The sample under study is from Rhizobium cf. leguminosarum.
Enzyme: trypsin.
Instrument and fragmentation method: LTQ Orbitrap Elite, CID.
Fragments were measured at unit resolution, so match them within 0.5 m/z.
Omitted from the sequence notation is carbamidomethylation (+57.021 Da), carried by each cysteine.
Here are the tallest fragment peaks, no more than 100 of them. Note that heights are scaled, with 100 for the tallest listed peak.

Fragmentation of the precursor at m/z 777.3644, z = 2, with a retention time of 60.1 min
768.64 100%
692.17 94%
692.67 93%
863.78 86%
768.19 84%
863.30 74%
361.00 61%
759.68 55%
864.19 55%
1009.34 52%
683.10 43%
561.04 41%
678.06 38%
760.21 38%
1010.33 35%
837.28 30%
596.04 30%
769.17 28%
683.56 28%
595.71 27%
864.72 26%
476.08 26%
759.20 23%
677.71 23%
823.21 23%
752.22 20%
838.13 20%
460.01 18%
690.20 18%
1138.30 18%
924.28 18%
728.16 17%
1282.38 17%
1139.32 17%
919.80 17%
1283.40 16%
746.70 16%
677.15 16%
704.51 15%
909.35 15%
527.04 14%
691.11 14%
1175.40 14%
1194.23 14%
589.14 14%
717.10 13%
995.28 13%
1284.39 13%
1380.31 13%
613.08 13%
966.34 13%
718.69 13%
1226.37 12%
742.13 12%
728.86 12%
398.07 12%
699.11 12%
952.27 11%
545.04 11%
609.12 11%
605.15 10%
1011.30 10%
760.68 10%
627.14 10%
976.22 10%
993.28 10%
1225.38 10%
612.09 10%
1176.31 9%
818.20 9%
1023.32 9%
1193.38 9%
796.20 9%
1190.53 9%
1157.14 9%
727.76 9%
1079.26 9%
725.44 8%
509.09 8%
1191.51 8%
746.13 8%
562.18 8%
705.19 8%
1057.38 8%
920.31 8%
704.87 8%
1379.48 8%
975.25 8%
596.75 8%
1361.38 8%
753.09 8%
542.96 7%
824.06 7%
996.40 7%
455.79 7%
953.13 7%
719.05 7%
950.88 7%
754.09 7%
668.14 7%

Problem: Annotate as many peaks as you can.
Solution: 768.64 is prec-H2O²⁺ | 692.17 is y12²⁺ | 361.00 is y2 | 1009.34 is y8 | 561.04 is y4 | 1010.33 is y8 M+1 | 837.28 is y6 | 838.13 is y6 M+1 | 460.01 is y3 | 690.20 is y5 | 1138.30 is y9 | 1282.38 is y11 | 1283.40 is y11 M+1 | 527.04 is b6-H2O | 1175.40 is b12-H2O | 717.10 is b8 | 398.07 is b5-H2O | 699.11 is b8-H2O | 952.27 is y7 | 545.04 is b6 | 993.28 is b10 | 1225.38 is y10 | 1176.31 is b12-H2O M+1 | 1193.38 is b12 | 727.76 is y13²⁺ | 562.18 is y4 M+1 | 1379.48 is b13 | 975.25 is b10-H2O | 1361.38 is b13-H2O | 953.13 is y7 M+1

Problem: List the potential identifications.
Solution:
#1 VATGSEGDFETVWR | high